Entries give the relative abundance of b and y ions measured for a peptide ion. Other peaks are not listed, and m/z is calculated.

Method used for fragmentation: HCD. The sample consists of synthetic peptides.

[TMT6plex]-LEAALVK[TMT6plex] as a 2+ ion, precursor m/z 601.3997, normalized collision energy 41
343.254; 0.530 b1,
376.276; 0.850 y1,
472.297; 0.730 b2,
475.344; 0.500 y2,
543.334; 0.600 b3,
588.428; 0.340 y3,
614.371; 1.000 b4,
659.465; 0.260 y4,
727.455; 0.700 b5,
730.502; 0.280 y5,
826.524; 0.260 b6,
859.545; 0.230 y6

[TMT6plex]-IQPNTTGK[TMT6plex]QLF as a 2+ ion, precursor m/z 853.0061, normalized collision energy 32
166.086; 0.010 y1,
343.254; 0.610 b1,
471.313; 1.000 b2,
568.366; 0.010 b3,
617.853; 0.040 y9^2,
649.895; 0.210 b8^2,
681.883; 0.020 y10^2,
682.409; 0.080 b4,
713.925; 0.520 b9^2,
764.487; 0.060 y4,
770.467; 0.530 b10^2,
783.456; 0.070 b5,
821.508; 0.190 y5,
884.504; 0.080 b6,
922.556; 0.130 y6,
941.525; 0.030 b7,
1023.604; 0.090 y7,
1137.646; 0.070 y8,
1234.699; 0.910 y9,
1362.758; 0.250 y10

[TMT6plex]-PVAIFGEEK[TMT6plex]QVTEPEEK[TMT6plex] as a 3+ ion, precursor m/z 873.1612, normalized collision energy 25
376.276; 0.313 y1,
426.291; 0.104 b2,
497.328; 0.075 b3,
505.318; 0.134 y2,
610.413; 0.149 b4,
715.426; 0.134 b9^2,
731.414; 0.537 y4,
757.481; 0.104 b5,
773.448; 0.209 y9^2,
779.456; 0.209 b10^2,
828.990; 0.358 b11^2,
837.969; 0.104 y10^2,
860.456; 0.299 y5,
879.514; 0.239 b12^2,
931.001; 0.284 y12^2,
943.545; 0.194 b7,
944.035; 1.000 b13^2,
961.504; 0.299 y6,
1004.536; 0.328 y13^2,
1057.083; 0.194 b15^2,
1060.572; 0.164 y7,
1072.588; 0.090 b8,
1096.596; 0.269 y15^2,
1121.604; 0.164 b16^2

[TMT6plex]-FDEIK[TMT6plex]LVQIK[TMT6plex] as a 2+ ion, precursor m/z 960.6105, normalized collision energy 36
376.276; 1.000 y1,
377.239; 0.200 b1,
489.360; 0.350 y2,
492.266; 0.510 b2,
602.871; 0.220 b6^2,
617.418; 0.390 y3,
621.308; 0.300 b3,
650.460; 0.190 y7^2,
652.405; 0.130 b7^2,
714.981; 0.530 y8^2,
716.487; 0.310 y4,
734.392; 0.170 b4,
772.495; 0.140 y9^2,
772.976; 0.130 b9^2,
829.571; 0.330 y5,
1091.650; 0.450 b5,
1186.829; 0.290 y6,
1204.734; 0.400 b6,
1299.913; 0.180 y7,
1303.803; 0.490 b7,
1428.955; 0.190 y8,
1431.861; 0.350 b8

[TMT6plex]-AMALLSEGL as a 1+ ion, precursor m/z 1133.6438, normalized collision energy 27
301.207; 0.110 b1,
432.248; 0.190 b2,
503.285; 0.390 b3,
616.369; 0.760 b4,
729.453; 1.000 b5,
816.485; 0.440 b6,
833.444; 0.020 y8,
945.528; 0.630 b7,
1002.549; 0.280 b8

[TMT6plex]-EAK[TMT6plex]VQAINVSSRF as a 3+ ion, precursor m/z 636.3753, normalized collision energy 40
166.086; 0.120 y1,
322.187; 0.070 y2,
359.213; 0.540 b1,
394.258; 0.580 b3^2,
409.219; 0.110 y3,
430.250; 0.170 b2,
443.792; 0.400 b4^2,
496.251; 0.160 y4,
507.821; 1.000 b5^2,
543.340; 0.940 b6^2,
595.320; 0.110 y5,
599.882; 0.460 b7^2,
656.903; 0.780 b8^2,
706.437; 0.150 b9^2,
709.363; 0.210 y6,
739.438; 0.040 y11^2,
749.953; 0.060 b10^2,
774.957; 0.170 y12^2,
787.508; 0.040 b3,
793.469; 0.120 b11^2,
822.447; 0.120 y7,
886.576; 0.020 b4,
893.484; 0.160 y8,
1014.635; 0.020 b5,
1021.543; 0.150 y9,
1085.672; 0.030 b6,
1120.611; 0.110 y10,
1198.756; 0.010 b7

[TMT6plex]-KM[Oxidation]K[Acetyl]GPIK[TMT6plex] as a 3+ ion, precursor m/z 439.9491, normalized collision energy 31
293.710; 0.360 y3^2,
322.221; 0.050 y4^2,
338.207; 0.180 b3^2,
366.717; 0.100 b4^2,
376.276; 1.000 y1,
407.273; 0.090 y5^2,
415.244; 0.010 b5^2,
489.360; 0.260 y2,
505.301; 0.210 b2,
586.413; 0.940 y3,
643.434; 0.460 y4,
675.406; 0.060 b3,
732.428; 0.130 b4,
813.540; 0.050 y5

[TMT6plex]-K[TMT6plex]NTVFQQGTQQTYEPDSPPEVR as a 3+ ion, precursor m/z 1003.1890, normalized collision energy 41
175.119; 0.370 y1,
202.119; 0.020 y3^2,
274.187; 0.520 y2,
294.218; 0.020 b1^2,
299.171; 0.020 y5^2,
351.239; 0.090 b2^2,
401.763; 0.530 b3^2,
403.230; 0.020 y3,
448.727; 0.010 y8^2,
451.297; 0.440 b4^2,
500.283; 0.130 y4,
524.831; 0.310 b5^2,
587.428; 0.140 b1,
588.861; 0.350 b6^2,
597.336; 0.370 y5,
652.890; 0.160 b7^2,
681.401; 0.120 b8^2,
684.367; 1.000 y6,
701.471; 0.100 b2,
731.925; 0.070 b9^2,
795.954; 0.040 b10^2,
799.394; 0.030 y7,
802.519; 0.150 b3,
859.983; 0.010 b11^2,
896.447; 0.280 y8,
901.587; 0.150 b4,
1025.490; 0.040 y9,
1048.656; 0.100 b5,
1176.714; 0.080 b6,
1188.553; 0.050 y10,
1289.601; 0.050 y11,
1304.773; 0.030 b7,
1361.794; 0.010 b8,
1417.659; 0.010 y12

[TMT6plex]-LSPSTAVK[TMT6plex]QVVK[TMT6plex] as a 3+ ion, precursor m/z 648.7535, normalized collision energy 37
343.254; 0.671 b1,
376.276; 0.566 y1,
430.286; 0.658 b2,
475.344; 0.434 y2,
527.339; 0.013 b3,
530.368; 0.276 y5^2,
574.413; 0.290 y3,
579.902; 0.158 y6^2,
614.371; 0.066 b4,
615.421; 0.145 y7^2,
621.895; 0.434 b8^2,
665.945; 0.105 y8^2,
685.924; 0.460 b9^2,
702.471; 0.342 y4,
709.461; 0.079 y9^2,
715.419; 0.105 b5,
735.458; 0.434 b10^2,
757.987; 1.000 y10^2,
784.992; 0.276 b11^2,
786.456; 0.211 b6,
801.503; 0.987 y11^2,
885.524; 0.290 b7,
1059.729; 0.118 y5,
1158.797; 0.039 y6,
1229.835; 0.026 y7,
1514.967; 0.013 y10

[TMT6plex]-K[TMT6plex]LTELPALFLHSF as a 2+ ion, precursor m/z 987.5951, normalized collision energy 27
390.177; 0.660 y3,
503.261; 0.170 y4,
587.428; 0.090 b1,
606.392; 0.080 b7^2,
650.330; 0.170 y5,
662.934; 0.410 b8^2,
700.512; 0.040 b2,
736.468; 0.960 b9^2,
763.414; 0.070 y6,
793.010; 0.980 b10^2,
861.540; 1.000 b11^2,
905.056; 0.910 b12^2,
930.602; 0.130 b4,
1043.687; 0.280 b5,
1211.776; 0.080 b7,
1324.860; 0.180 b8,
1471.929; 0.210 b9,
1585.013; 0.330 b10

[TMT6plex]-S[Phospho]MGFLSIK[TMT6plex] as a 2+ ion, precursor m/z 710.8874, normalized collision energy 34
376.276; 1.000 y1,
397.169; 0.360 b1,
489.360; 0.280 y2,
576.392; 0.560 y3,
585.231; 0.070 b3,
689.476; 0.340 y4,
732.299; 0.150 b4,
845.383; 0.120 b5,
893.566; 0.270 y6,
1024.606; 0.180 y7